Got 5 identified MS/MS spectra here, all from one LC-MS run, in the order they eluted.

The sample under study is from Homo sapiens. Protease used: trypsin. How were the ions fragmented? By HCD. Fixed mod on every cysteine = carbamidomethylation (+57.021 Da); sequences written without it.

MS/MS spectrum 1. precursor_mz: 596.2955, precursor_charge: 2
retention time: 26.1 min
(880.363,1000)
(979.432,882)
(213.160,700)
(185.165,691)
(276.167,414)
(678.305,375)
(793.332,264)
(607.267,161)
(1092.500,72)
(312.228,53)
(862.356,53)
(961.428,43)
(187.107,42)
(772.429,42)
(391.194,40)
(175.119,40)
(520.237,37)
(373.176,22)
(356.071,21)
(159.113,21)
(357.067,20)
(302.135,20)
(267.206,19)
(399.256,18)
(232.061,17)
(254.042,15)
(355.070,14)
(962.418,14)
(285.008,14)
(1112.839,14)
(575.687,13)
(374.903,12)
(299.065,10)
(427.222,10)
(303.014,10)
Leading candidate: VLVSN[+0.9840]ASEDTR
P(correct): 0.99
From protein: Scavenger receptor class A member 5 (SCARA5, Q6ZMJ2) | Precursor neutral mass: 1190.576 Da | Stretches of unproven order: V1-L2
Annotation: 159.11: int(VS-CO) | 175.12: y1 | 185.17: a2 | 187.11: int(VS) | 213.16: b2 | 276.17: y2 | 302.14: int(VSN[+0.9840]) | 312.23: b3 | 391.19: y3 | 399.26: b4 | 520.24: y4 | 607.27: y5 | 678.31: y6 | 793.33: y7 | 862.36: y8-H2O | 880.36: y8 | 961.43: y9-H2O | 979.43: y9

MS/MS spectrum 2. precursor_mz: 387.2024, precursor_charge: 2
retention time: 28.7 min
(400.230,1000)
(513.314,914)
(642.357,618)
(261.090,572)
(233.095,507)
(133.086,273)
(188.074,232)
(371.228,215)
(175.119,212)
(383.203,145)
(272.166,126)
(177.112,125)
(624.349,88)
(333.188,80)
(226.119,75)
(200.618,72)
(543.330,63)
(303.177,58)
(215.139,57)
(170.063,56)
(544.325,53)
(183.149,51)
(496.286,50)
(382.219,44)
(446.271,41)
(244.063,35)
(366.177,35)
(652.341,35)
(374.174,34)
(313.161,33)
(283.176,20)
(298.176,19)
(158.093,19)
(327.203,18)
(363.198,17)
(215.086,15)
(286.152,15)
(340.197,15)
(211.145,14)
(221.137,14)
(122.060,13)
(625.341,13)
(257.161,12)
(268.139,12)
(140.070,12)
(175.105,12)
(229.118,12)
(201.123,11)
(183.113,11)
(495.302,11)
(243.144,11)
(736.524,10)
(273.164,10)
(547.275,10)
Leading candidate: MELPQR
P(correct): 0.99
From protein: Multifunctional procollagen lysine hydroxylase and glycosyltransferase LH3 (PLOD3, O60568) | Precursor neutral mass: 772.390 Da | Stretches of unproven order: none
Annotation: 158.09: y1-NH3 | 175.12: y1 | 183.15: int(LP-CO) | 211.15: int(LP) | 226.12: int(PQ) | 233.10: a2 | 257.16: y4²⁺ | 261.09: b2 | 286.15: y2-NH3 | 303.18: y2 | 374.17: b3 | 382.22: y3-H2O | 383.20: y3-NH3 | 400.23: y3 | 495.30: y4-H2O | 496.29: y4-NH3 | 513.31: y4 | 624.35: y5-H2O | 642.36: y5

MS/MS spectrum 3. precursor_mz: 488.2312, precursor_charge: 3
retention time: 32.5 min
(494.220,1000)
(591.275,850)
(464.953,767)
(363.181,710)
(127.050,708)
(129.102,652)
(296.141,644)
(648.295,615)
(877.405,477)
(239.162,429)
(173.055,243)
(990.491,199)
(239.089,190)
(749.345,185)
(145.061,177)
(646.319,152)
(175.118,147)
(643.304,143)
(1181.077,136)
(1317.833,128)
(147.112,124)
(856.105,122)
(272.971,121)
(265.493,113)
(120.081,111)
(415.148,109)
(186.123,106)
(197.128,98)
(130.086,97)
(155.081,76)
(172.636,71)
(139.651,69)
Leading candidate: GDDGKLGATGPMGMR
P(correct): 0.99
From protein: Scavenger receptor class A member 5 (SCARA5, Q6ZMJ2) | Precursor neutral mass: 1461.672 Da | Stretches of unproven order: G1-D2, D3-K5, G13-M14
Annotation: 145.06: a2 | 155.08: int(GP) | 173.06: b2 | 175.12: y1 | 186.12: int(GK) | 296.14: y5²⁺ | 363.18: y3 | 494.22: y4 | 591.28: y5 | 643.30: b7 | 648.30: y6 | 749.35: y7 | 877.41: y9 | 990.49: y10

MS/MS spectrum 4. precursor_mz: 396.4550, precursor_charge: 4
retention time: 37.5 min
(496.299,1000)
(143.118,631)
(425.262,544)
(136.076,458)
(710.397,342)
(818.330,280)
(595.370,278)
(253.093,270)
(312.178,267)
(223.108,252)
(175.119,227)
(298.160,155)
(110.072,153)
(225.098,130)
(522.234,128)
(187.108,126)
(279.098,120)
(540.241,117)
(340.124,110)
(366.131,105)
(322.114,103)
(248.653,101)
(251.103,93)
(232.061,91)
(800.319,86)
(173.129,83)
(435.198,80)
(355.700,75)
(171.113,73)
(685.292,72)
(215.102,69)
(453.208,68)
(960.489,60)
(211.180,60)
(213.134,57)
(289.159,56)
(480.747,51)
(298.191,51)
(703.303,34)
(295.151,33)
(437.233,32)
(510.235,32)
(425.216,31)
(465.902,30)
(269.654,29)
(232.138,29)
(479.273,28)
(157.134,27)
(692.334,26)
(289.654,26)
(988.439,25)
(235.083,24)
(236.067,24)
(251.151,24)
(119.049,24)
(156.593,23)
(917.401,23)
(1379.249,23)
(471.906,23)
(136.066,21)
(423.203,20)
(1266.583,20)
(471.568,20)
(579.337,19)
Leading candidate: GLN[+0.9840]HSLSYDVALHR
P(correct): 0.99
From protein: Scavenger receptor class A member 5 (SCARA5, Q6ZMJ2) | Precursor neutral mass: 1581.791 Da | Stretches of unproven order: G1-L2, N3-H4
Annotation: 110.07: imm. H | 136.08: imm. Y | 143.12: a2 | 156.59: y2²⁺ | 171.11: b2 | 175.12: y1 | 187.11: int(DV-CO) | 213.13: y3²⁺ | 215.10: int(DV) | 223.11: int(SY-CO) | 225.10: int(HS) | 248.65: y4²⁺ | 251.10: int(SY) | 251.15: int(LH) | 253.09: int(N[+0.9840]H) | 279.10: int(YD) | 295.15: y2-NH3 | 298.19: y5²⁺ | 312.18: y2 | 322.11: int(N[+0.9840]HS-H2O) | 340.12: int(N[+0.9840]HS) | 355.70: y6²⁺ | 366.13: int(SYD) | 423.20: b4 | 425.22: int(HSLS) | 425.26: y3 | 437.23: y7²⁺ | 453.21: int(LN[+0.9840]HS) | 471.57: y12³⁺ | 471.91: y12³⁺ 13C | 479.27: y4-NH3 | 480.75: y8²⁺ | 496.30: y4 | 510.24: b5 | 595.37: y5 | 692.33: b7-H2O | 710.40: y6 | 960.49: y8 | 988.44: b9

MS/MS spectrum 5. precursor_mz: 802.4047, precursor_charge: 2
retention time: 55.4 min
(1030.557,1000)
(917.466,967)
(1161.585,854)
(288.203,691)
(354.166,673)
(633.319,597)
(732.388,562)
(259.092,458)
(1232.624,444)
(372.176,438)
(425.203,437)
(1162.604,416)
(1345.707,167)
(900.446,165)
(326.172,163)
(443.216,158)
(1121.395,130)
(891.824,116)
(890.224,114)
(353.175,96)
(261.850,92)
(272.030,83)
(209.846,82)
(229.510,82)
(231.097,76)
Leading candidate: Q[+0.9840]ELAMLNAVTEDLR
P(correct): 0.99
From protein: Scavenger receptor class A member 5 (SCARA5, Q6ZMJ2) | Precursor neutral mass: 1602.795 Da | Stretches of unproven order: Q1-E2, N7-A8, T10-D12, L13-R14
Annotation: 231.10: a2 | 259.09: b2 | 288.20: y2 | 354.17: b3-H2O | 372.18: b3 | 425.20: b4-H2O | 443.22: b4 | 633.32: y5 | 732.39: y6 | 900.45: y8-NH3 | 917.47: y8 | 1030.56: y9 | 1161.59: y10 | 1232.62: y11 | 1345.71: y12